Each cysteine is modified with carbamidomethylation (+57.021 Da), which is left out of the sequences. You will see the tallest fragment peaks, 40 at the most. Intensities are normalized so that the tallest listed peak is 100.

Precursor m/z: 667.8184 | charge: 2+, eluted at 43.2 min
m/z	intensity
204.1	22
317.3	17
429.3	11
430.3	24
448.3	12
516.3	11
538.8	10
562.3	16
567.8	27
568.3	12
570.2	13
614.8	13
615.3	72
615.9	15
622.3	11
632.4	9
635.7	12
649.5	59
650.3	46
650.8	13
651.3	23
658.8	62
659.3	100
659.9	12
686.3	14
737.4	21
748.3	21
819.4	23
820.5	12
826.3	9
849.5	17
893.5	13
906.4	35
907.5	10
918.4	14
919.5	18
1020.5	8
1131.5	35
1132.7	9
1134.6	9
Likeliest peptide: AENNGTVSNMIGK
Probability: 99%
PTMs: none | Calculated monoisotopic mass: 1333.6296 Da | Precursor mass error: -5.5 ppm | Explained intensity: 48% | Cleavages seen: 10 of 12 | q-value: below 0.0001 | Protein's organism: Prymnesium parvum | Precursor neutral mass: 1333.622 Da
Ions assigned:
mz,ion
204.1,y2
317.3,y3
429.3,b4
430.3,y4-H2O
448.3,y4
562.3,y5
567.8,y11^2
570.2,b6-NH3
632.4,y12^2 or y6-NH3
649.5,y6
658.8,prec-H2O^2
686.3,b7
748.3,y7
849.5,y8
906.4,y9
907.5,y9 iso1
1020.5,y10
1131.5,b11
1132.7,b11 iso1
1134.6,y11

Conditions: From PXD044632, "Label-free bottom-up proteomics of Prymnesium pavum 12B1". Organism of origin: Prymnesium parvum. Sample details: strain: 12B1; material: lyophilized cell pellet; extract: tryptic peptides (urea/SDS lysate). Digest: trypsin. The measurements used Orbitrap Fusion as the mass spectrometer and CID for fragmentation. Fragment m/z values are accurate only to about 0.5.